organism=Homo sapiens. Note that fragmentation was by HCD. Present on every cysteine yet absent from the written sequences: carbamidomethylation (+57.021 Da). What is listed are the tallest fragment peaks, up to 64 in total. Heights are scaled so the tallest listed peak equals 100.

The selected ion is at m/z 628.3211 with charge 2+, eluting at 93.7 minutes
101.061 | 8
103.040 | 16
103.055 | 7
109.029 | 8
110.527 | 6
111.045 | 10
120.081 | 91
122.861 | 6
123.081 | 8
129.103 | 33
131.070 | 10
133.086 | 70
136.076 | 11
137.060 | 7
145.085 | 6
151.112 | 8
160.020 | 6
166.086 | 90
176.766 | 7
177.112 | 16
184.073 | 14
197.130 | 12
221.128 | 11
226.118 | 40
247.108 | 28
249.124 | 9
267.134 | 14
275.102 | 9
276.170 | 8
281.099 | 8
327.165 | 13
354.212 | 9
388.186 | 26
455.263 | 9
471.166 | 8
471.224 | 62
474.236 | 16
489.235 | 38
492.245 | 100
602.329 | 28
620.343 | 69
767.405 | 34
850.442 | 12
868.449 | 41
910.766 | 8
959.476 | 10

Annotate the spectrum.
y4 at 492.245, imm. F at 120.081, y1 at 166.086, y5 at 620.343, b4-H2O at 471.224, y7 at 868.449, int. PQ at 226.118, b4 at 489.235, y6 at 767.405, y5-H2O at 602.329, a2 at 247.108, b3 at 388.186, y4-H2O at 474.236, y2 at 267.134, int. PQT at 327.165, y7-H2O at 850.442, imm. Y at 136.076, int. KPQT at 455.263, y2-H2O at 249.124, int. KPQ at 354.212, b2 at 275.102, int. FK at 276.170

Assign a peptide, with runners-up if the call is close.
[Gln->pyro-Glu]-QYLTFKPQTF
Match confidence: high, 99%
Alternatives: -

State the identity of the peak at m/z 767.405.
m/z 767.405 is due to y6, that is, the last 6 residues (FKPQTF), charge 1+.

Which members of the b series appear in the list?
b2, b3 and b4.

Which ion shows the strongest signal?
Ion: y4. m/z: 492.245. Corresponds to the last 4 residues (PQTF), charge 1+.

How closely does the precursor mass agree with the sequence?
Against the calculated m/z of 628.3215, the error is -0.7 ppm.